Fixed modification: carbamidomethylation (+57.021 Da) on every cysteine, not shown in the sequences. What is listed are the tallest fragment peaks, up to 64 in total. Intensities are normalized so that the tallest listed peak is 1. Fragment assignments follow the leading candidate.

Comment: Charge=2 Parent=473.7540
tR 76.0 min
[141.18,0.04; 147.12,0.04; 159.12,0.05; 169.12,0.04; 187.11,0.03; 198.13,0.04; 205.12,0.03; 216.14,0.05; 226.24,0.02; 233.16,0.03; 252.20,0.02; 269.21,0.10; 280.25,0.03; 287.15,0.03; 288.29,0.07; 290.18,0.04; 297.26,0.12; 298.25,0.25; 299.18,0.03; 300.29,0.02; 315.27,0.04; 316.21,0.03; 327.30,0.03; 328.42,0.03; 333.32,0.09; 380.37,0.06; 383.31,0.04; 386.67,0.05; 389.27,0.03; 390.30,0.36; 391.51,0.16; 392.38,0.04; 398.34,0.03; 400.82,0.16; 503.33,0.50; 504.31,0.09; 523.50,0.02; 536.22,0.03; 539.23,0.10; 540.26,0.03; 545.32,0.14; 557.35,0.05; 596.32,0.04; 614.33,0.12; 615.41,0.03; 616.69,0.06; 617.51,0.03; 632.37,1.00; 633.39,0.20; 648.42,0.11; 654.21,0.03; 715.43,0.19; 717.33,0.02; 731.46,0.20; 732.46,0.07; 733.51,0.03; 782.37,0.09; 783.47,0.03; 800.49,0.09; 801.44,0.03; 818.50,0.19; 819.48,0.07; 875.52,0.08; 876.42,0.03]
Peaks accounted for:
y(1): 147.12
imm(W): 159.12
b(3)-H2O: 198.13
b(3): 216.14
y(4)(2+): 252.20
b(4)-H2O: 297.26
y(2): 333.32
y(3): 390.30
y(7)-H2O(2+): 400.82
y(4): 503.33
y(4) M+1: 504.31
b(6)-H2O: 539.23
b(6)-H2O M+1: 540.26
b(6): 557.35
b(7)-H2O: 596.32
b(7): 614.33
y(5): 632.37
y(5) M+1: 633.39
y(6): 731.46
y(6) M+1: 732.46
b(8)-H2O: 782.37
b(8)-H2O M+1: 783.47
b(8) or y(7)-H2O: 800.49
y(7): 818.50
y(7) M+1: 819.48
y(8): 875.52
y(8) M+1: 876.42
Peptide call: AGSVELGWK
P(correct): 0.99
PTMs: none | Molecular formula: C43H67N11O13 | Precursor neutral mass: 945.493 Da | Residues whose order the peaks leave open: none

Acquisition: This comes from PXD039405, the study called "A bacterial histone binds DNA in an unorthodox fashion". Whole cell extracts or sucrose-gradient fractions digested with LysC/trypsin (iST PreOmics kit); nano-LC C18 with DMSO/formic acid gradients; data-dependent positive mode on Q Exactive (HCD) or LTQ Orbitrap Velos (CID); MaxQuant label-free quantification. Conditions of this sample: organism: Bdellovibrio bacteriovorus; material: cells; extract: sucrose gradient top fraction (soluble cytosolic proteins); method: LTQ Orbitrap Velos, CID, 120 min stepped gradient. Protease used: trypsin. Fragmentation type: CID. Fragment tolerance: 0.5 m/z.